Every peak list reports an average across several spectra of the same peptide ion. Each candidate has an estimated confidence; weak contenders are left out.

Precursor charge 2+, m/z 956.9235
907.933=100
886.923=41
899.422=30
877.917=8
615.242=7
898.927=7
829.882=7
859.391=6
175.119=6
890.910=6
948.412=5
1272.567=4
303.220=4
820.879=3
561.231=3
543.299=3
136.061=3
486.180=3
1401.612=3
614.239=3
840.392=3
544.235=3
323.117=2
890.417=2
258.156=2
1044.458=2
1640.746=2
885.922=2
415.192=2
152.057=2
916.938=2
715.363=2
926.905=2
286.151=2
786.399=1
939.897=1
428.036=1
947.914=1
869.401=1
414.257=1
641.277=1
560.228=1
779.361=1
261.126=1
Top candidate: REEESAAAAEVEERT(+79.97)R, high, 99%
Formula: C72H122N25O34P
Calculated monoisotopic mass: 1911.8324 Da
Share of listed intensity explained: 51%
Bond coverage: 8 of 15
Protein match: DNA-binding protein H-NS (hns, P0ACF8)
Protein positions: 41-56
Peak annotations:
907.933=100 [precursor-H3PO4^2]
886.923=41 [n/a]
899.422=30 [n/a]
877.917=8 [n/a]
615.242=7 [n/a]
898.927=7 [n/a]
829.882=7 [y(15)-H3PO4^2]
859.391=6 [n/a]
175.119=6 [y(1)]
890.910=6 [n/a]
948.412=5 [precursor-NH3^2]
1272.567=4 [b(12)]
303.220=4 [n/a]
820.879=3 [b(15)-H3PO4^2]
561.231=3 [n/a]
543.299=3 [y(4)-H3PO4]
136.061=3 [n/a]
486.180=3 [n/a]
1401.612=3 [b(13)]
614.239=3 [b(5)-NH3]
840.392=3 [n/a]
544.235=3 [b(4)]
323.117=2 [n/a]
890.417=2 [n/a]
258.156=2 [a(2)]
1044.458=2 [b(10)]
1640.746=2 [b(15)-H3PO4]
885.922=2 [n/a]
415.192=2 [b(3)]
152.057=2 [n/a]
916.938=2 [n/a]
715.363=2 [n/a]
926.905=2 [n/a]
286.151=2 [b(2)]
786.399=1 [n/a]
939.897=1 [n/a]
428.036=1 [n/a]
947.914=1 [precursor-H2O^2]
869.401=1 [n/a]
414.257=1 [y(3)-H3PO4]
641.277=1 [y(4)]
560.228=1 [n/a]
779.361=1 [b(14)^2]
261.126=1 [n/a]

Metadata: Sample from Escherichia coli. Peptides were fragmented with HCD.